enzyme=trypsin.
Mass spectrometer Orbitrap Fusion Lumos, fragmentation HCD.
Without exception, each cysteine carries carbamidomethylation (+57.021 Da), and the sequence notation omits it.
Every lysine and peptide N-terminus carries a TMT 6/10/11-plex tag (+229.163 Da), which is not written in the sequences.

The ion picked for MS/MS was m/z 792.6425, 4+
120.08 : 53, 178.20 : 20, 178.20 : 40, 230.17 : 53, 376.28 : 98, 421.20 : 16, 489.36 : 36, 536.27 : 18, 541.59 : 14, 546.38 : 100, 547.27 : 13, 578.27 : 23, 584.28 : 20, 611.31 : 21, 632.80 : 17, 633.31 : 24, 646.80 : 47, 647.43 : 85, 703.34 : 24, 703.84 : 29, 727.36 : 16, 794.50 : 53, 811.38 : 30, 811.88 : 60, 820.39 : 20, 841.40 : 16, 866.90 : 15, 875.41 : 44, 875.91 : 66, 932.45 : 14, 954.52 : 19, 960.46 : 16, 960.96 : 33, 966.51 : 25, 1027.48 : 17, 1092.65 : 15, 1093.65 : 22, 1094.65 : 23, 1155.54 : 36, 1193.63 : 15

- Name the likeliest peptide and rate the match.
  {"EGSSHNWQHITDQIGM[Oxidation]FCFTGLK": "firm, 99%"}

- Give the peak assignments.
  m/z 376.28: y1
m/z 489.36: y2
m/z 546.38: y3
m/z 647.43: y4
m/z 794.50: y5
m/z 954.52: y6
m/z 727.36: b5
m/z 841.40: b6
m/z 421.20: b6 2+
m/z 1027.48: b7
m/z 1155.54: b8
m/z 578.27: b8 2+
m/z 646.80: b9 2+
m/z 703.34: b10 2+
m/z 811.38: b12 2+
m/z 875.41: b13 2+
m/z 960.46: b15 2+
m/z 866.90: b13-NH3 2+
m/z 120.08: immonium F
m/z 230.17: cleaved tag
m/z 703.84: b10 2+ isotope
m/z 875.91: b13 2+ isotope
m/z 960.96: b15 2+ isotope

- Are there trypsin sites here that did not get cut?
  Zero.

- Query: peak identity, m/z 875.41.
  mz=875.41; ion=b13 2+; description=the first 13 residues (EGSSHNWQHITDQ), charge 2+

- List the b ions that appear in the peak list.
  b5, b6, b7, b8, b9, b10, b12, b13 and b15.

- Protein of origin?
  Aspartate aminotransferase, mitochondrial (Got2, P05202), residues 365 to 387.